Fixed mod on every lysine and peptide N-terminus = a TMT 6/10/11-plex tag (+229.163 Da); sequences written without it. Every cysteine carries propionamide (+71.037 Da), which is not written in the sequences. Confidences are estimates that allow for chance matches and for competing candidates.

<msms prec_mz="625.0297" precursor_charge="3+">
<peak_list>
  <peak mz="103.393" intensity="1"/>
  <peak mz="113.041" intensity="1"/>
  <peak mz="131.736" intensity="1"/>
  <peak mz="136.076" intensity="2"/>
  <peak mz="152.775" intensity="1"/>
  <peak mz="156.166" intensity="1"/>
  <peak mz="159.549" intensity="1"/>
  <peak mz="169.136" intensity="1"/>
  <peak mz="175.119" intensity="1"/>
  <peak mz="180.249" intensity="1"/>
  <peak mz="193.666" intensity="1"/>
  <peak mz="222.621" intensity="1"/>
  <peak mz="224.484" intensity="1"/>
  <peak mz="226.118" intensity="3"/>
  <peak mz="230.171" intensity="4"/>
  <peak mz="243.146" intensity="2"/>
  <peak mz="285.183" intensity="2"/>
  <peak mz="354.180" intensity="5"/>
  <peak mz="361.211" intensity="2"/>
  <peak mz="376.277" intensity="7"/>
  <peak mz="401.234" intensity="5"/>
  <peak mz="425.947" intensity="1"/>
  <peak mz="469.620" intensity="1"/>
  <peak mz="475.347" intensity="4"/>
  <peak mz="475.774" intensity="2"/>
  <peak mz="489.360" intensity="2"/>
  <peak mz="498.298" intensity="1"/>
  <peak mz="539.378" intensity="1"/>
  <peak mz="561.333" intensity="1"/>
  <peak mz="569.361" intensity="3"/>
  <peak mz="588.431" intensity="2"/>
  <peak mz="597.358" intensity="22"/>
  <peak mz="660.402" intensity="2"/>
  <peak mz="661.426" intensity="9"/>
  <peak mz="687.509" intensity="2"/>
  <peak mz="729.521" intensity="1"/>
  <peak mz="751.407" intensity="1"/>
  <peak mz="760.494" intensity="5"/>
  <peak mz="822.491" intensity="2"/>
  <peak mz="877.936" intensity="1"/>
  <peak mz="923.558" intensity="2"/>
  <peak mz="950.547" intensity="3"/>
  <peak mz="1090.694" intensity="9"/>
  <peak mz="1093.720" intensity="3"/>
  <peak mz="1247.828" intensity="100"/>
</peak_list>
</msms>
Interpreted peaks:
  376.277 y1 +K
  475.347 y2 +V
  661.426 y3 +W
  760.494 y4 +V
  923.558 y5 +Y
  401.234 b2 +GN
  597.358 b4 +PV
  569.361 a4
  354.180 int PQQ
  136.076 immonium Y
  230.171 whole tag
Suggested sequence: GNPVPQQYVWVK
ID confidence: almost certain, 99%
Elemental formula: C83[13C]8H139N19[15N]2O21; Precursor error: +0.5 ppm; Explained intensity: 30%; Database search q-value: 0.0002; Precursor neutral mass: 1872.067 Da

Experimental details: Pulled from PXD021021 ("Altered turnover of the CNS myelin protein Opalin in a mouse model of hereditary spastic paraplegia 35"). This one is from Mus musculus. Sample conditions: material: brain myelin; mixed conditions: wild type and FA2H knockout at 6, 13 and 17 months. The protein sample was treated with trypsin for digestion. Run on LTQ Orbitrap Velos. These are deconvoluted peaks, so an ion of higher charge, the precursor included, can appear at its 1+ m/z.